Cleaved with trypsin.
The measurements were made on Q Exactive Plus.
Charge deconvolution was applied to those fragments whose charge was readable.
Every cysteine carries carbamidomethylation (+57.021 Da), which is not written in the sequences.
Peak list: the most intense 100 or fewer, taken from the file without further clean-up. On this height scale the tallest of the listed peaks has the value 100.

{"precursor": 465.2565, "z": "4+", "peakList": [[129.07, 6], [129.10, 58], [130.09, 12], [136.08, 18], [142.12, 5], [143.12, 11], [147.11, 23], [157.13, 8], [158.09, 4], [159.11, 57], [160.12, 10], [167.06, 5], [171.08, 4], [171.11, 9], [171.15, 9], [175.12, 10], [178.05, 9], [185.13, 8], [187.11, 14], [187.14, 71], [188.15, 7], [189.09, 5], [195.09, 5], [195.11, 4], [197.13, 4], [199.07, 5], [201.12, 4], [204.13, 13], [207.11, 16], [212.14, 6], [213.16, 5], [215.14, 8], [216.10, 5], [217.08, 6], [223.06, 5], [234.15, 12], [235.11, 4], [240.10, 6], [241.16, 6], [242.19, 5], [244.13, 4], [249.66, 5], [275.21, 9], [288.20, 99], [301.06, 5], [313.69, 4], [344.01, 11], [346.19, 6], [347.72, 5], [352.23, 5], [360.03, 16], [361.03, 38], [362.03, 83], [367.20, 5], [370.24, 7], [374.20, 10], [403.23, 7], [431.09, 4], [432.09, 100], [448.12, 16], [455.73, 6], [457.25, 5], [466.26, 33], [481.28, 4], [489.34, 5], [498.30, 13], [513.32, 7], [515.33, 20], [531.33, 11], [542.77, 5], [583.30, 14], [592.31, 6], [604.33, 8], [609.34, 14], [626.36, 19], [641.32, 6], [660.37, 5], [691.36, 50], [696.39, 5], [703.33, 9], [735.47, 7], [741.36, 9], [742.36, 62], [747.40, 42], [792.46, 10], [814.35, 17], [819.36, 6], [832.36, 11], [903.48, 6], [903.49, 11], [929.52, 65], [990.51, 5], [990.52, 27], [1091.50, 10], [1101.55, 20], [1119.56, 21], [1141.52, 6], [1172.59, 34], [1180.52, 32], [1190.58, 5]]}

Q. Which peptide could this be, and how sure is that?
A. KLQQQIESGVSEKDIR
Reliability: 99%
Also possible: none in contention

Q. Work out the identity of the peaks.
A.
- y1-NH3, 158.09
- y1, 175.12
- b2, 242.19
- SGV internal, 244.13
- b4++, 249.66
- y2, 288.20
- b5++, 313.69
- b3-H2O, 352.23
- b3, 370.24
- y6++, 374.20
- y3, 403.23
- b4-NH3, 481.28
- b4, 498.30
- y4-H2O, 513.32
- y4, 531.33
- b5-NH3, 609.34
- b5, 626.36
- y5, 660.37
- y6, 747.40
- y8, 903.49
- y9, 990.52
- y10-H2O, 1101.55
- y10, 1119.56

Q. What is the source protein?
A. Uncharacterized conserved protein YbbC, DUF1343 family (SAMN05444388_102378, A0A1M5J472), residues 364 to 379.

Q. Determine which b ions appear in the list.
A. b2, b3, b4 and b5.

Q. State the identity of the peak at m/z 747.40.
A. Ion: y6. m/z: 747.40. Corresponds to the last 6 residues (SEKDIR), charge 1+.